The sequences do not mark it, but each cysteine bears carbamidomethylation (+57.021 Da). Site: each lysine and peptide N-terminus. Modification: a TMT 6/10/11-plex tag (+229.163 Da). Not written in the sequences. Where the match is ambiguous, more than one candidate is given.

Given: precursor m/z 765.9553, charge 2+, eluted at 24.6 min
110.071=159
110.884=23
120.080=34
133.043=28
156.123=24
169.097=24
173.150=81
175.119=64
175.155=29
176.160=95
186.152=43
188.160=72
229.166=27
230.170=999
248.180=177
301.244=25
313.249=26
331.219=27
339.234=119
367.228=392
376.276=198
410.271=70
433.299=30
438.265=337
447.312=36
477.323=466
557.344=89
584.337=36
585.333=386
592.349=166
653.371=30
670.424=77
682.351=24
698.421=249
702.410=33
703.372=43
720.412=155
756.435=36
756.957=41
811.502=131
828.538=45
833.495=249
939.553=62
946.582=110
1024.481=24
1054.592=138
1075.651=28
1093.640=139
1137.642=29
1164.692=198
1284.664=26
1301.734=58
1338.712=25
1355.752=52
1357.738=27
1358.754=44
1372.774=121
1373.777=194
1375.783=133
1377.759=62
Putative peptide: HAFILQDTK [very strong]
PTMs: only the fixed ones | Calculated monoisotopic mass: 1529.8972 Da | Precursor error: -0.7 ppm | Matched intensity: 74% | Cleavages seen: 8 of 8 | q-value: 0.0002 | Protein's organism: Homo sapiens | Neutral mass: 1529.896 Da | Order not fixed by the main ion series: none
Peak identities:
- 110.071: imm H
- 120.080: imm F
- 230.170: tag ion
- 339.234: a(1)
- 367.228: b(1)
- 376.276: y(1)
- 410.271: a(2)
- 438.265: b(2)
- 477.323: y(2)
- 557.344: a(3)
- 585.333: b(3)
- 592.349: y(3)
- 670.424: a(4)
- 698.421: b(4)
- 702.410: y(4)-H2O
- 703.372: y(4)-NH3
- 720.412: y(4)
- 756.957: prec-H2O(2+)
- 811.502: b(5)
- 833.495: y(5)
- 939.553: b(6)
- 946.582: y(6)
- 1054.592: b(7)
- 1075.651: y(7)-H2O
- 1093.640: y(7)
- 1137.642: b(8)-H2O
- 1164.692: y(8)

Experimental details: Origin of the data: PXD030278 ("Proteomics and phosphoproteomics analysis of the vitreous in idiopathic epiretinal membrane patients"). Organism: Homo sapiens. Vitreous lysed with protease and phosphatase inhibitors, acetone-precipitated, trypsin-digested, TMT-labelled, high-pH RP fractionated into 9 fractions, IMAC phosphopeptide enrichment; nanoLC-MS/MS on Orbitrap Exploris 480 with FAIMS, DDA HCD. The sample: material: vitreous humor. The proteins underwent trypsin digestion. Acquired on Orbitrap Exploris 480 with HCD.